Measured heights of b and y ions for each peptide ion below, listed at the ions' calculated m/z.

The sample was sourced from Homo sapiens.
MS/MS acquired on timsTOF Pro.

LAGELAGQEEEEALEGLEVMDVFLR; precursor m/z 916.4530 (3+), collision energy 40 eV
pk 440.241 66 = y7++
pk 484.277 100 = b5
pk 534.340 93 = y4
pk 561.305 22 = y9++
pk 649.367 76 = y5
pk 746.397 95 = y13++
pk 780.407 53 = y6
pk 879.476 55 = y7
pk 1008.518 89 = y8
pk 1256.564 56 = b12
pk 1327.601 51 = b13
pk 1440.685 29 = b14

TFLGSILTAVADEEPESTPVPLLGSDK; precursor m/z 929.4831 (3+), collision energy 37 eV
pk 349.172 60 = y3
pk 406.193 31 = y4
pk 463.271 59 = y9++
pk 513.795 55 = y10++
pk 519.277 52 = y5
pk 619.345 45 = b6
pk 670.359 100 = y13++
pk 729.414 79 = y7
pk 732.429 91 = b7
pk 799.401 60 = y15++
pk 828.483 36 = y8
pk 833.477 41 = b8
pk 904.514 46 = b9
pk 925.535 39 = y9
pk 941.968 29 = y18++
pk 1003.582 36 = b10
pk 1026.583 41 = y10
pk 1028.010 72 = y20++
pk 1113.615 12 = y11
pk 1141.094 32 = y22++
pk 1242.658 31 = y12
pk 1339.710 36 = y13
pk 1447.731 30 = b14

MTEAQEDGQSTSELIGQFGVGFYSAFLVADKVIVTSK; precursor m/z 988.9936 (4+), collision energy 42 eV
pk 234.145 53 = y2
pk 433.175 42 = b4
pk 434.261 65 = y4
pk 547.345 20 = y5
pk 561.234 63 = b5
pk 646.413 50 = y6
pk 690.276 49 = b6
pk 739.435 66 = y14++
pk 805.303 25 = b7
pk 820.967 43 = y15++
pk 894.501 96 = y16++
pk 923.011 39 = y17++
pk 960.572 57 = y9
pk 972.546 72 = y18++
pk 990.383 41 = b9
pk 1001.056 93 = y19++
pk 1059.641 48 = y10
pk 1074.591 7 = y20++
pk 1077.415 21 = b10
pk 1138.620 72 = y21++
pk 1167.131 100 = y22++
pk 1172.725 7 = y11
pk 1280.215 36 = y24++
pk 1319.793 24 = y12
pk 1394.538 73 = b13

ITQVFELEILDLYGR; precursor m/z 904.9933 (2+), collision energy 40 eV
pk 343.198 58 = b3
pk 395.204 30 = y3
pk 442.266 41 = b4
pk 508.288 64 = y4
pk 589.334 17 = b5
pk 623.315 56 = y5
pk 718.377 35 = b6
pk 736.399 29 = y6
pk 831.461 100 = b7
pk 849.483 32 = y7
pk 960.504 23 = b8
pk 978.525 35 = y8
pk 1073.588 46 = b9
pk 1091.609 40 = y9
pk 1220.652 24 = y10
pk 1301.699 11 = b11
pk 1367.721 35 = y11
pk 1466.789 15 = y12

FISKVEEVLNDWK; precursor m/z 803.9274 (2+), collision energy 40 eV
pk 333.192 72 = y2
pk 348.192 71 = b3
pk 448.219 42 = y3
pk 476.287 52 = b4
pk 562.262 59 = y4
pk 575.355 71 = b5
pk 704.398 68 = b6
pk 774.414 93 = y6
pk 903.457 45 = y7
pk 932.509 39 = b8
pk 1032.500 54 = y8
pk 1045.593 100 = b9
pk 1131.568 89 = y9
pk 1259.663 68 = y10
pk 1346.695 42 = y11

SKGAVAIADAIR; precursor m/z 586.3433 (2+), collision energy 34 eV
pk 344.193 72 = b4
pk 359.240 92 = y3
pk 443.261 55 = b5
pk 474.267 36 = y4
pk 545.304 63 = y5
pk 627.382 44 = b7
pk 658.388 73 = y6
pk 729.425 94 = y7
pk 828.494 44 = y8
pk 884.484 34 = b10
pk 899.531 17 = y9
pk 956.552 100 = y10
pk 997.568 47 = b11

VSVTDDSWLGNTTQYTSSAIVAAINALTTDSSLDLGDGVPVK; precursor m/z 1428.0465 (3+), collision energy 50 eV
pk 343.234 100 = y3
pk 442.302 18 = y4
pk 499.324 47 = y5
pk 617.278 23 = b6
pk 671.372 36 = y7
pk 704.310 25 = b7
pk 784.456 27 = y8
pk 890.389 38 = b8
pk 899.483 16 = y9
pk 901.463 54 = y18++
pk 1003.473 38 = b9
pk 1012.567 25 = y10
pk 1060.495 29 = b10
pk 1099.599 22 = y11
pk 1186.631 33 = y12
pk 1275.585 26 = b12
pk 1301.658 38 = y13
pk 1402.706 13 = y14
pk 1616.838 5 = y16